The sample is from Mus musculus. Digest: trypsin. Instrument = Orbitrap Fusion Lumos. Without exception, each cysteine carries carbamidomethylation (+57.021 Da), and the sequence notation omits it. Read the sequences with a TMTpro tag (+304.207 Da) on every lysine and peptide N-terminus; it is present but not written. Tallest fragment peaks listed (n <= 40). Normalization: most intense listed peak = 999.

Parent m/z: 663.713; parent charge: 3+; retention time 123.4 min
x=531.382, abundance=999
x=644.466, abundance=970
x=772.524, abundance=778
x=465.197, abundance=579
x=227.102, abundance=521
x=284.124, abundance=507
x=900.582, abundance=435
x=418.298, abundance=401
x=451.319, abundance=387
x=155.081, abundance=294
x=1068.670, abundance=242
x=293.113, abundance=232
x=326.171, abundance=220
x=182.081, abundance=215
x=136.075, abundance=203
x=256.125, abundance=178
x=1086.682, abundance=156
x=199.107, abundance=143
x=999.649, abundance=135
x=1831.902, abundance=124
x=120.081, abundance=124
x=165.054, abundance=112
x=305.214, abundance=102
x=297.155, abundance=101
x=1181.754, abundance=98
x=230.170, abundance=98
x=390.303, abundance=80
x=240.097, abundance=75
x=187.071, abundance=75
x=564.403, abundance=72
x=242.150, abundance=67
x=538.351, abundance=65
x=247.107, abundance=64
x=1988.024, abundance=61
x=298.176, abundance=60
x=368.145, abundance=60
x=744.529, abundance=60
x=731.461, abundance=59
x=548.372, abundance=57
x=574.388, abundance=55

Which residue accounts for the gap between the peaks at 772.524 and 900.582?
Peak-to-peak difference 128.058; matches glutamine (Q), residue mass 128.059.

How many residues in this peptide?
Residue count: 15.

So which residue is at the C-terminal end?
Tyrosine, i.e. Y.

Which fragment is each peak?
182.081 → y1+ +Y
368.145 → y3+ +GE
465.197 → y4+ +P
418.298 → b1+ +L
531.382 → b2+ +L
644.466 → b3+ +L
772.524 → b4+ +Q
900.582 → b5+ +Q
999.649 → b6+ +V
1086.682 → b7+ +S
293.113 → y2-H2O+
1068.670 → b7-H2O+
1181.754 → b8-H2O+
390.303 → a1+
744.529 → a4+
155.081 → PG internal
187.071 → GE internal
199.107 → PE-CO internal
227.102 → PE internal
242.150 → LQ internal
284.124 → PGE internal
298.176 → SLP internal
326.171 → PEV internal
136.075 → Imm-Y
305.214 → cleaved tag

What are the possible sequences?
LLLQQVSLPEVPGEY
Confidence in the match: confident

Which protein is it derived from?
Alpha-2-macroglobulin (A2M, Q7SIH1, Bos taurus), residues 1335 to 1349.

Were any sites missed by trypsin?
None.